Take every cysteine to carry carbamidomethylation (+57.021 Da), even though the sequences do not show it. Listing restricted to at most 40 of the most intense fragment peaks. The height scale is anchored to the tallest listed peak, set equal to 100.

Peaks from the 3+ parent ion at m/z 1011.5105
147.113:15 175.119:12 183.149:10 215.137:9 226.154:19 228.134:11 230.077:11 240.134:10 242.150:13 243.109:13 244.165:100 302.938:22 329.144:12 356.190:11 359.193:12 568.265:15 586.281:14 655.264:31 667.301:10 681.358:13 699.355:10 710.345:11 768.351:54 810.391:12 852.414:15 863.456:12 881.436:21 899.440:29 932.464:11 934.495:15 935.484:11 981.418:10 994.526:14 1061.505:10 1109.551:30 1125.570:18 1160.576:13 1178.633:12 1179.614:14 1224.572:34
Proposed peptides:
* EAQKELEALIQNLDNVVEDYM(+15.99)LVDPK (90%)
Modified residues: oxidation on M21; Molecular formula: C132H214N32O47S; Calculated mass: 3031.5060 Da; Mass error: +1.2 ppm; Explained intensity: 66%; Backbone bonds with an ion: 9 of 25; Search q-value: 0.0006; From protein: Vigilin (Hdlbp, G3H4V0); Species: Cricetulus griseus; Observed mass: 3031.510 Da; Residues the ladder does not order: E1-Q3, K4-E5, E7-A8, L9-V16, V17-D19, Y20-V23
Peak assignments: 244.17: y2, 768.35: y13-17(2+), 1224.57: y10, 899.44: b8, 881.44: y7, 226.15: y2-18, 568.27: b5-18, 147.11: y1, 994.53: b9-18, 586.28: b5, 1160.58: y10-64, 243.11: int QN, 242.15: int IQ, 681.36: b6-18, 329.14: b3, 810.39: b7-18, 359.19: y3, 356.19: int IQN, 710.35: y12-18(2+), 932.46: y8-64, 228.13: int NL, 230.08: int DN, 1061.51: y9-64, 699.36: b6

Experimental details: Material from Cricetulus griseus was analysed. The enzyme used for digestion was trypsin. The data come from Q Exactive HF. Fragment m/z values are singly charged equivalents where a charge could be assigned, and as recorded otherwise.